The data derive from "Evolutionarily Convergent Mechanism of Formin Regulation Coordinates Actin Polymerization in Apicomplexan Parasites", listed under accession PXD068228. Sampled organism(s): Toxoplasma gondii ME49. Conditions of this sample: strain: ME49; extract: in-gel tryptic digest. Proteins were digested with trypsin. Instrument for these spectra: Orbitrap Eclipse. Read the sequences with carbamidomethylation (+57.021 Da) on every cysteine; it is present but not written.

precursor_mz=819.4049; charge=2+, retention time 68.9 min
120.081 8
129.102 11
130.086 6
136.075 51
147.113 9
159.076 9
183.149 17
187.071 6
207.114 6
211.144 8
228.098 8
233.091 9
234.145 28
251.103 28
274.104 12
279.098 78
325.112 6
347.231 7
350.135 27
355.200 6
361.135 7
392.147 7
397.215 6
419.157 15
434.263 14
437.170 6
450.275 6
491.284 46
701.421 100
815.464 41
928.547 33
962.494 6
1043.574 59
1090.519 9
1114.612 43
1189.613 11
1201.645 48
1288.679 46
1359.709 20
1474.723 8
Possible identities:
* YDASSADLNPIGSISK (0.99)
Error: +0.5 ppm
Intensity explained: 90%
Backbone bonds with an ion: 13 of 15
Source protein: NAD(+) synthase (glutamine-hydrolyzing) (TGME49_269800, S8G9F6)
Protein positions: 646-661
Taxon: Toxoplasma gondii
Observed mass: 1636.795 Da
Peak assignments:
- y1, 147.113
- y2, 234.145
- y3, 347.231
- y4, 434.263
- y5, 491.284
- y7, 701.421
- y8, 815.464
- y9, 928.547
- y10, 1043.574
- y11, 1114.612
- y12, 1201.645
- y13, 1288.679
- y14, 1359.709
- b2, 279.098
- b3, 350.135
- b4, 437.170
- y1-H2O, 129.102
- y1-NH3, 130.086
- b4-H2O, 419.157
- a2, 251.103
- AS internal, 159.076
- PI-CO internal, 183.149
- DA internal, 187.071
- PI internal, 211.144
- DAS internal, 274.104
- PIGS internal, 355.200
- DASS internal, 361.135
- immonium Y, 136.075